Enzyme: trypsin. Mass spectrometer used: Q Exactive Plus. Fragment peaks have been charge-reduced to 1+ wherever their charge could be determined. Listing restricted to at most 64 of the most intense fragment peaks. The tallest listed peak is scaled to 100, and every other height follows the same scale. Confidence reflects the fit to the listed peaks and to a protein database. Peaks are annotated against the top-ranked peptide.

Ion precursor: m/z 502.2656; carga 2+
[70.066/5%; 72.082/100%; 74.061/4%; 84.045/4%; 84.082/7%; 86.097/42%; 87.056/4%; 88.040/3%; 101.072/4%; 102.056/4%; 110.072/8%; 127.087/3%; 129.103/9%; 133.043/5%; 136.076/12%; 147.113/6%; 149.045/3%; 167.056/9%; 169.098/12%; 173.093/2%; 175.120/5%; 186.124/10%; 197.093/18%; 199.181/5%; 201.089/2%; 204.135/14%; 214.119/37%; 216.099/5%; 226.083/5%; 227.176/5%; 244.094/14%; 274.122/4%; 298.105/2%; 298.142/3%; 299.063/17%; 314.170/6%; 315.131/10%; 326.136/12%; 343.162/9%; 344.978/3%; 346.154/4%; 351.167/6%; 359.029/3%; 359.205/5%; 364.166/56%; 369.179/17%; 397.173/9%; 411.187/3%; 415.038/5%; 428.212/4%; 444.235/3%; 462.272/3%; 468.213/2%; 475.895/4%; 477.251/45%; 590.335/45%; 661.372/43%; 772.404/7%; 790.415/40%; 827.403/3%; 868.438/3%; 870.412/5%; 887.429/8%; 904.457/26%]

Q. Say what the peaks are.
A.
- 147.113: y1
- 204.135: y2
- 364.166: y3
- 477.251: y4
- 590.335: y5
- 661.372: y6
- 790.415: y7
- 904.457: y8
- 214.119: b2
- 343.162: b3
- 129.103: y1-H2O
- 346.154: y3-H2O
- 772.404: y7-H2O
- 887.429: y8-NH3
- 197.093: b2-NH3
- 326.136: b3-NH3
- 397.173: b4-NH3
- 186.124: a2
- 173.093: internal EA-CO
- 199.181: internal LL-CO
- 201.089: internal EA
- 216.099: internal NE-CO
- 226.083: internal NE-H2O
- 227.176: internal LL
- 244.094: internal NE
- 274.122: internal LC[Carbamidomethyl]
- 314.170: internal EAL
- 315.131: internal NEA
- 428.212: internal NEAL
- 72.082: immonium V
- 84.045: immonium E-H2O
- 84.082: immonium K-NH3
- 86.097: immonium L/I
- 87.056: immonium N
- 102.056: immonium E
- 133.043: immonium C(cam)

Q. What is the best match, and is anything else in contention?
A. VNEALLC[Carbamidomethyl]GK, 0.99

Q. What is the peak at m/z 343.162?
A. You are looking at b3 at m/z 343.162, which corresponds to the first 3 residues (VNE), charge 1+.

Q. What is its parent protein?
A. Erythronate-4-phosphate dehydrogenase (pdxB, A0A7H8UEI9), residues 49 to 57.

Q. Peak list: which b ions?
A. b2 and b3.